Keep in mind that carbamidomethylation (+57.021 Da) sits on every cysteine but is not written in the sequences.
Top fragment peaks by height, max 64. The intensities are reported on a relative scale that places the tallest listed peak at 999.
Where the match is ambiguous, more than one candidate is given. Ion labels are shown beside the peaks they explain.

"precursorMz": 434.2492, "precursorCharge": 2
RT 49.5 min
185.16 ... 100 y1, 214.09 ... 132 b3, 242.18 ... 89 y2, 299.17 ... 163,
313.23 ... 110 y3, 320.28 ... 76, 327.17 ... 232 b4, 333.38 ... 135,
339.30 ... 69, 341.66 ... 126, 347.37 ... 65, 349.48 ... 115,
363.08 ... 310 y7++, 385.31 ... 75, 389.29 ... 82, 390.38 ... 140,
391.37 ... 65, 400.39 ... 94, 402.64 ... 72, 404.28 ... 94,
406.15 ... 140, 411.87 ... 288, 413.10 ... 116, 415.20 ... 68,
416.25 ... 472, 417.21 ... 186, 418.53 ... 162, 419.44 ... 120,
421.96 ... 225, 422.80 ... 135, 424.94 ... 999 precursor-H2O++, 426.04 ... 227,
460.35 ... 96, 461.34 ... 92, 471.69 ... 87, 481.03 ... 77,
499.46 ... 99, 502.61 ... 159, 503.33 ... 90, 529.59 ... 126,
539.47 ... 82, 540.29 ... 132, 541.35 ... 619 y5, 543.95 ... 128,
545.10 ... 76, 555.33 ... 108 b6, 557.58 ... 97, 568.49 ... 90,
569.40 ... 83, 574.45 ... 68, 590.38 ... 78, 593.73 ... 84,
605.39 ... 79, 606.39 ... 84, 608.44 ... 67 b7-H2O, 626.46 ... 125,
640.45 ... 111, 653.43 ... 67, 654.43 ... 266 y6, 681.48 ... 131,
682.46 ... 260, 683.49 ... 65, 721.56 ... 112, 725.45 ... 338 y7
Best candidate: AAAIDLAGR[Label:13C(6)15N(4)] [firm]
Modifications: a heavy SILAC label on R9; Monoisotopic mass: 866.4849 Da; Error: -1.3 ppm; Share of listed intensity explained: 35%; Bonds covered: 6 of 8; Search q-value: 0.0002; Protein: Flotillin-like protein FloA (floA, A6QHB6); Location: 108-116; Measured neutral mass: 866.484 Da; Order taken from the database: D5-L6

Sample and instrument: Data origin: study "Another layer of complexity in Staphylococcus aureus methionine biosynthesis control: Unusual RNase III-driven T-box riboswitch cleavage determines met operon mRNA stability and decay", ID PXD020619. Species sampled: Staphylococcus aureus subsp. aureus str. Newman. The proteins had been digested by trypsin. Fragmentation used: CID. Fragment masses are of low resolution, good to about 0.5 m/z.